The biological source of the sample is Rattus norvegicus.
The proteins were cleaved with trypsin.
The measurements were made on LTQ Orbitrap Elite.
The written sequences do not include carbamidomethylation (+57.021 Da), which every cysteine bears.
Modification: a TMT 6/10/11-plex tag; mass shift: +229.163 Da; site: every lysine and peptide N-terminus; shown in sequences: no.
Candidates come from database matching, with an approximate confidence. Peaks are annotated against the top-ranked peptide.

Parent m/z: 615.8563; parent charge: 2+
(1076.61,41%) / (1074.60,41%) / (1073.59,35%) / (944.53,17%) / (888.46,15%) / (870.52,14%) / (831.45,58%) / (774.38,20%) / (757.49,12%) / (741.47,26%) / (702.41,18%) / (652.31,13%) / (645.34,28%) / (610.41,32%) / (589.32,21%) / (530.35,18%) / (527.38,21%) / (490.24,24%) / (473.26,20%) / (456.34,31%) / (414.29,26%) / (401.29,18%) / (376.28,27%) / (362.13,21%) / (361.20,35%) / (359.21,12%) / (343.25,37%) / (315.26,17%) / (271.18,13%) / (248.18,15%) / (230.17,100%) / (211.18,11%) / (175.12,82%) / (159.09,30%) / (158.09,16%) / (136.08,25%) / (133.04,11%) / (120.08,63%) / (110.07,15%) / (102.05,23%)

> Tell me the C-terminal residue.
Arginine, i.e. R.

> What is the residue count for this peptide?
8 residues long.

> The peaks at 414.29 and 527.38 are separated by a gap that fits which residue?
Observed difference: 113.09. Matching residue: leucine or isoleucine (L/I). Residue mass: 113.08.

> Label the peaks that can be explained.
175.12: y1 +R
361.20: y2 +W
490.24: y3 +E
888.46: y7
343.25: b1 +L
414.29: b2 +A
527.38: b3 +I
741.47: b5 +VD
158.09: y1-NH3
315.26: a1
102.05: imm. E
159.09: imm. W
230.17: intact tag

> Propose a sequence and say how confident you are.
1. LAIVDEWR 99%

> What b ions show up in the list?
b1, b2, b3 and b5.

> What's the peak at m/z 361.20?
The signal at m/z 361.20 is annotated y2: the last 2 residues (WR), charge 1+.